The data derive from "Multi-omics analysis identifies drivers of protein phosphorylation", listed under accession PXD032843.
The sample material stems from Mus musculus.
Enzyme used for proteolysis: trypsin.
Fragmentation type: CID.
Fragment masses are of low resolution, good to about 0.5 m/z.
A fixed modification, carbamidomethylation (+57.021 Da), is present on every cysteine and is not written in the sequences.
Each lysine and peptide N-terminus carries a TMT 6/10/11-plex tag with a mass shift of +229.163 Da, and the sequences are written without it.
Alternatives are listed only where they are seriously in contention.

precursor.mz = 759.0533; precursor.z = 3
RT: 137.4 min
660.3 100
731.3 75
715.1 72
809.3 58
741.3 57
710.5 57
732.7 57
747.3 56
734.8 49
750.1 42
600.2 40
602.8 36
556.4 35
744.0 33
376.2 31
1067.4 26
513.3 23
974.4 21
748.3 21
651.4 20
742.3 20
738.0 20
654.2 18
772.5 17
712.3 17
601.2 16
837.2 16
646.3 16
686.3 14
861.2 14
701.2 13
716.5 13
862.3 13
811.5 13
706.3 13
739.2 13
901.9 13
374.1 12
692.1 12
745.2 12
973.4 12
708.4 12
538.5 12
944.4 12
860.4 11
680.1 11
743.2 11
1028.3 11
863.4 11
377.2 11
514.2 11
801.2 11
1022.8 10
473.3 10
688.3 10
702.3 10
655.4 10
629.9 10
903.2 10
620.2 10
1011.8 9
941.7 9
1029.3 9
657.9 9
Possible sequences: {"S[+79.9663]TGVFQDEELLFSHK": "65%", "ST[+79.9663]GVFQDEELLFSHK": "30%"}
Too few site-determining ions to place the modification firmly.
Species: Mus musculus; Measured neutral mass: 2274.138 Da
Peak labels (best match):
* 374.1 = y4^2
* 376.2 = y1
* 377.2 = y1 isotope
* 513.3 = y2
* 514.2 = y2 isotope
* 600.2 = y3
* 601.2 = y3 isotope
* 602.8 = b9-H3PO4^2
* 654.2 = b4
* 708.4 = b10^2
* 738.0 = y10^2
* 747.3 = y4
* 748.3 = y4 isotope
* 811.5 = y11^2
* 860.4 = y5
* 973.4 = y6